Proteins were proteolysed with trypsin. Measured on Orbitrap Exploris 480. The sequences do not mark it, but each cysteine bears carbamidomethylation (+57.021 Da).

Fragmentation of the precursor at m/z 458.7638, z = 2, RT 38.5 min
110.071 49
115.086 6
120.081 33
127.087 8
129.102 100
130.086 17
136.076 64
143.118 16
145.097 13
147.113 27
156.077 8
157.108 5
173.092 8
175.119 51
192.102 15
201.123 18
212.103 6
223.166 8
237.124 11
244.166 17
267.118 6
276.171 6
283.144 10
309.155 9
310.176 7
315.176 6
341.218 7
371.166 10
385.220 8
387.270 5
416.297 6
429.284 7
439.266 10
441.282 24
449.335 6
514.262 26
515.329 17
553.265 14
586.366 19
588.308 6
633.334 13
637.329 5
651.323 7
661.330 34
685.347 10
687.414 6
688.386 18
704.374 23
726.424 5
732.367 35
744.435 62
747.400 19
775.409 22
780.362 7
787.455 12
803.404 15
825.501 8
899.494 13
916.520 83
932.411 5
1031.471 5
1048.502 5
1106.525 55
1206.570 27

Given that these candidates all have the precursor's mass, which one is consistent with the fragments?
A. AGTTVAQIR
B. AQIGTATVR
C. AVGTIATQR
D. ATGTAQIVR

The answer is D, ATGTAQIVR. Ion matches (b and y): 3 for A, 1 for B, 1 for C and 7 for D.

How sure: high, 99%
Peak assignments: 145.097: a2 | 157.108: y1-18 | 173.092: b2 | 175.119: y1 | 212.103: b3-18 | 387.270: y3 | 515.329: y4 | 586.366: y5 | 687.414: y6 | 726.424: y7-18 | 744.435: y7 | 916.520: prec